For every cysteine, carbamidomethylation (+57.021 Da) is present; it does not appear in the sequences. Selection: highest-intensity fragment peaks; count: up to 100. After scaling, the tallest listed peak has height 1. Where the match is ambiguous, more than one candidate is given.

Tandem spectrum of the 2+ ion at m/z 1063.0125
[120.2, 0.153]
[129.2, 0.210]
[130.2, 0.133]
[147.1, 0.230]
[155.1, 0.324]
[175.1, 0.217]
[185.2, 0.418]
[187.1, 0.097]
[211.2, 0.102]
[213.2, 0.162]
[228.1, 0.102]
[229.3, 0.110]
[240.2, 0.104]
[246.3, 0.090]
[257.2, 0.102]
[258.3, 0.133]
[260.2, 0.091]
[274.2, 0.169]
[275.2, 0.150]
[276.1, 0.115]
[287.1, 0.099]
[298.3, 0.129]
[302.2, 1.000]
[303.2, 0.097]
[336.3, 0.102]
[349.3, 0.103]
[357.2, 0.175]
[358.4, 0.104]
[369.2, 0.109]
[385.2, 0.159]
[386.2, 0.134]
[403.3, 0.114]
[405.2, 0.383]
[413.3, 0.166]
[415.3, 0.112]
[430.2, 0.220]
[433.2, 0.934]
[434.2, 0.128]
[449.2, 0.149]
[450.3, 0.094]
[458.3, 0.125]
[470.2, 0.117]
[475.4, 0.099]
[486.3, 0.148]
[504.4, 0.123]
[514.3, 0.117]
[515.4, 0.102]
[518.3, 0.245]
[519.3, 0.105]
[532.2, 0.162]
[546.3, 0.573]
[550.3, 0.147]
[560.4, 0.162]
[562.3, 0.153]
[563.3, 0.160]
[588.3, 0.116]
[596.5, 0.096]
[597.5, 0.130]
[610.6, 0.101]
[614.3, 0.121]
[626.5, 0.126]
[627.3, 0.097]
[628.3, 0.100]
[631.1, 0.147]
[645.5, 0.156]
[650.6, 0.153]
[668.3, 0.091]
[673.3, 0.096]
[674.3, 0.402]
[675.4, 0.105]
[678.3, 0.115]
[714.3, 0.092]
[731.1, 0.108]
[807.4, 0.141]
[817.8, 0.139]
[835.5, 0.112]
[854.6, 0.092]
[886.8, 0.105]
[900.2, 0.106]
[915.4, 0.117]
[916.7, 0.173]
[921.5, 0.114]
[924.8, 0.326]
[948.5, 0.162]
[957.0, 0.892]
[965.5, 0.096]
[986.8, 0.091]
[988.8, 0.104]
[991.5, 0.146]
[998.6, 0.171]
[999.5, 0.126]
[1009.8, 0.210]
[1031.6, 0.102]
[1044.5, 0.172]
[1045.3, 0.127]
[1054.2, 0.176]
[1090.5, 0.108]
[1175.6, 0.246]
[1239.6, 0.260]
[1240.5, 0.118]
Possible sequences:
#1 VIPGFMIQGGGFNEQM(+15.99)QQK: 0.65
#2 VIPGFMLQGGGFNEQM(+15.99)QQK: 0.30
Measured neutral mass: 2124.010 Da
Labelled peaks, taking the likeliest candidate:
- y17++, 957.0
- a2, 185.2
- y11, 1239.6
- y1, 147.1
- prec-H2O++, 1054.2
- y4-H2O, 532.2
- b2, 213.2
- y3-H2O, 385.2
- b6, 645.5
- Imm-F, 120.2
- a5, 486.3
- y4, 550.3
- y6, 807.4
- y11 13C, 1240.5
- b5, 514.3
- y5, 678.3
- y3, 403.3
- y7, 921.5
- b4-H2O, 349.3
- y2-H2O, 257.2

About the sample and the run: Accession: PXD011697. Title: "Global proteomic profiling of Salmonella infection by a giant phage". Sample details: organism: Salmonella enterica serovar Typhimurium; material: cells; medium: M9CA medium with glucose. Digestion: trypsin. Spectra were acquired on Orbitrap Fusion Lumos. Expect fragment mass errors of up to 0.5 m/z.